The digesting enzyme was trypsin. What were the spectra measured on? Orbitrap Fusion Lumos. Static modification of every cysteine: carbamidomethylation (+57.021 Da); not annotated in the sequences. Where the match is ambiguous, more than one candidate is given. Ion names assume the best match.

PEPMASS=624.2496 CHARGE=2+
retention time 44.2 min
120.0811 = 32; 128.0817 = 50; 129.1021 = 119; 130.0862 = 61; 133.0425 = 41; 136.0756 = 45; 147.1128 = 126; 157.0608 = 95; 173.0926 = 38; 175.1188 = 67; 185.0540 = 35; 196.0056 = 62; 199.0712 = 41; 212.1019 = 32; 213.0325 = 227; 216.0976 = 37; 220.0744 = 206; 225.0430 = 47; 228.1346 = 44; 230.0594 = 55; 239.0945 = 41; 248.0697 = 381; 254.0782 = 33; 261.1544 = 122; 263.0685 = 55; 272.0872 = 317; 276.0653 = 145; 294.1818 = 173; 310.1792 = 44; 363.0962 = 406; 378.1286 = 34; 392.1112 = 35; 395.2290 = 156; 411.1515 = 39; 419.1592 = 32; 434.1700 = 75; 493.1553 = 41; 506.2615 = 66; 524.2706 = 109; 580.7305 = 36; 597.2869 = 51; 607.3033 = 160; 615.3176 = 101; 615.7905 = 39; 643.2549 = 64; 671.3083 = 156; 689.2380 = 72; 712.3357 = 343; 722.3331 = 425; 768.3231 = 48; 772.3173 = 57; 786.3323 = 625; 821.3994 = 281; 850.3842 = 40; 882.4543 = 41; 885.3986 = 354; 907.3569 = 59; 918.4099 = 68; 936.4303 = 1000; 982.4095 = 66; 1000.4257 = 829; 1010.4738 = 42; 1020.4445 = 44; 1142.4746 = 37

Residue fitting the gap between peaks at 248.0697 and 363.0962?
A residue mass of 115.0269, that of aspartate (D), matches the observed gap of 115.0265.

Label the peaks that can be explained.
imm F: 120.0811
y1-H2O: 129.1021
y1-NH3: 130.0862
imm C(cam): 133.0425
y1: 147.1128
a2: 220.0744
b2-H2O: 230.0594
b2: 248.0697
int DM(ox): 263.0685
int CD: 276.0653
y2: 294.1818
b3: 363.0962
int DM(ox)E: 392.1112
y3: 395.2290
int DM(ox)ET: 493.1553
y4-H2O: 506.2615
y4: 524.2706
y9++: 580.7305
y5-CH4SO: 607.3033
y5: 671.3083
y6-CH4SO: 722.3331
y6-H2O: 768.3231
y6: 786.3323
y7-CH4SO: 821.3994
y7: 885.3986
y8-CH4SO: 936.4303
y8-H2O: 982.4095
y8: 1000.4257

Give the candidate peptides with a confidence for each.
SCDVDM(ox)ETFK (confident, 99%)

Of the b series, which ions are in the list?
b2 and b3.

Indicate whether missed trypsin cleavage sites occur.
Count: 0.